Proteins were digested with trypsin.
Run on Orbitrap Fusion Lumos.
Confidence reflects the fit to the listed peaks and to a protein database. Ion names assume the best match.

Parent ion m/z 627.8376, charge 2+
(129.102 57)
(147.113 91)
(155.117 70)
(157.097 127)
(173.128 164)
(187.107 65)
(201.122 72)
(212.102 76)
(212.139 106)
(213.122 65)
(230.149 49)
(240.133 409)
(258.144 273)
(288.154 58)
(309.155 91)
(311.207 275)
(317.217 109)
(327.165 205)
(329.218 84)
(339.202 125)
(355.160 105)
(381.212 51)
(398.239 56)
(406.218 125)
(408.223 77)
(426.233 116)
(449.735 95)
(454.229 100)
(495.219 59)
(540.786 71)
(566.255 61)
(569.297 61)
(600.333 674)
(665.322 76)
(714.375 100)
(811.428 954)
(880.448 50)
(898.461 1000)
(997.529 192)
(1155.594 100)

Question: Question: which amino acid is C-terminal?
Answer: That is lysine (K).

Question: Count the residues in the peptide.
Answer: A total of 13 residues.

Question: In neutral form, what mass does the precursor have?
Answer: With 1.00728 as the proton mass, (m/z − 1.00728) × 2 = 1253.661 Da.

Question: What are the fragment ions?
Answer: y1 147.113, y3 317.217, y6 600.333, y7 714.375, y8 811.428, y8^2 406.218, y9 898.461, y9^2 449.735, y10 997.529, y12 1155.594, b2 157.097, b3 258.144, y9-H2O 880.448, y11-H2O^2 540.786, y12-H2O^2 569.297, b3-H2O 240.133, b4-H2O 339.202, b5-H2O 426.233, a2 129.102, a3 230.149, internal TV-CO 173.128, internal VS 187.107, internal TV 201.122, internal PN 212.102, internal TVS 288.154, internal PNP 309.155, internal PGEA 355.160, internal PGEAV 454.229, internal PNPGE 495.219, internal PNPGEA 566.255

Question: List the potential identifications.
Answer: VGTVSPNPGEAVK
Estimated confidence: firm, 99%

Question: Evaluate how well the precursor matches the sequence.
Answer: Referenced to the computed m/z of 627.8381, the error is -0.7 ppm.